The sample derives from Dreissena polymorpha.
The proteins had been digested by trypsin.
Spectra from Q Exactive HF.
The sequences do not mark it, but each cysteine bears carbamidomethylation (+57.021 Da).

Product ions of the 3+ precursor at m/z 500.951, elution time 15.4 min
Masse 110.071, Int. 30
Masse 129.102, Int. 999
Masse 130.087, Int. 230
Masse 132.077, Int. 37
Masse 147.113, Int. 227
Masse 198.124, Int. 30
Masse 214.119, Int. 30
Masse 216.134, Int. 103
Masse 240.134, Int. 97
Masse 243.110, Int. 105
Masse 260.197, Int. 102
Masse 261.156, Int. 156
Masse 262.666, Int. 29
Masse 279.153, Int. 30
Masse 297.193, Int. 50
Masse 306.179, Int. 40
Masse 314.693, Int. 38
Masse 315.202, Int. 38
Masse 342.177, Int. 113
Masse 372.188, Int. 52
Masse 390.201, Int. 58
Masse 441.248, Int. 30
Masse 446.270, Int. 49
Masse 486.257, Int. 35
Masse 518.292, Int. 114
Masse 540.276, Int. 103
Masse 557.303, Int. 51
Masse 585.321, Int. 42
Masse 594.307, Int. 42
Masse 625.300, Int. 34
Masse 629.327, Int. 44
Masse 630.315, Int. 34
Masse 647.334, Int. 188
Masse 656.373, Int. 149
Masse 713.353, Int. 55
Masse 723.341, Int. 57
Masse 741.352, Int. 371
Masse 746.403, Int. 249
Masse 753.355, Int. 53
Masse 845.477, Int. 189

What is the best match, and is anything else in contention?
  SKVNQVVVEKENK	0.99

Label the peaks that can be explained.
ion	m/z
y1-H2O	129.10
y1-NH3	130.09
y1	147.11
b2-H2O	198.12
internal VN	214.12
b2	216.13
internal NQ	243.11
y2	261.16
b5(2+)	279.15
b3-H2O	297.19
b3	315.20
internal VNQ	342.18
y3-H2O	372.19
y3	390.20
internal VNQV	441.25
internal VEKE	486.26
y4	518.29
b5-NH3	540.28
b5	557.30
y5-H2O	629.33
y5-NH3	630.32
y5	647.33
b6	656.37
y6	746.40
y7	845.48

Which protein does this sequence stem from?
Sushi domain-containing protein (DPMN_061126, A0A9D4HI63), residues 121 to 133.

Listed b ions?
b2, b3, b5 and b6.

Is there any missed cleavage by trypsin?
Count: 2. Location: after K2 and K10.

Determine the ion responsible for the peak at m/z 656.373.
The peak at m/z 656.373 is b6: the first 6 residues (SKVNQV), charge 1+.